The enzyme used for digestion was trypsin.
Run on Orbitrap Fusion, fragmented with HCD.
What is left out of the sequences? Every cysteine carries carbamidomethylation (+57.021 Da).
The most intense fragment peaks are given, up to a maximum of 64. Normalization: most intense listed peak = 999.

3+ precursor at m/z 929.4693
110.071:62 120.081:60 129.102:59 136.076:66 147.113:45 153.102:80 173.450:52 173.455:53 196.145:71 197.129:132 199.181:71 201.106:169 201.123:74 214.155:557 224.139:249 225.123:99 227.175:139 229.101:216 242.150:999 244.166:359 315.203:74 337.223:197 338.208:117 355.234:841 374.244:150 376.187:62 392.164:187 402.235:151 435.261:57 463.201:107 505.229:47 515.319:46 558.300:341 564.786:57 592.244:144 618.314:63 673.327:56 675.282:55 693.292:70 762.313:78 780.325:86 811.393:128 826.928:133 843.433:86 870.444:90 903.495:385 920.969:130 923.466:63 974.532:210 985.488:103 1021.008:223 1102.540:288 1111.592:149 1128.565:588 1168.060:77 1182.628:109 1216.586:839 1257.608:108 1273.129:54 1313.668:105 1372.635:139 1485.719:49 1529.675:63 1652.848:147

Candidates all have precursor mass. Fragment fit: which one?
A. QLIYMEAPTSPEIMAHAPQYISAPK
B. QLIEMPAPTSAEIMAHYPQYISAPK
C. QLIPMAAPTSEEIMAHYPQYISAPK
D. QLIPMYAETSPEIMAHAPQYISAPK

Option: D; peptide: QLIPMYAETSPEIMAHAPQYISAPK. Matched b and y ions per candidate: 18 for A, 10 for B, 12 for C and 22 for D.

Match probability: 99%
Interpreted peaks:
110.071	H immonium
129.102	y1-H2O
136.076	Y immonium
147.113	y1
199.181	internal LI-CO
201.106	internal PM-CO
201.123	internal IS
214.155	a2
224.139	b2-H2O
225.123	b2-NH3
227.175	internal LI
229.101	internal PM
242.150	b2
244.166	y2
315.203	y3
337.223	b3-H2O
338.208	b3-NH3
355.234	b3
392.164	internal PMY
402.235	y4
435.261	b4-NH3
463.201	internal PMYA
515.319	y5
592.244	internal PMYAE
693.292	internal PMYAET
811.393	y22+++
826.928	y15++
870.444	y16++
903.495	y8
920.969	y17++
923.466	prec-H2O+++
974.532	y9
985.488	y18++
1021.008	y19++
1102.540	y20++
1111.592	y10
1168.060	y21++
1182.628	y11
1216.586	y22++
1273.129	y23++
1313.668	y12
1652.848	y15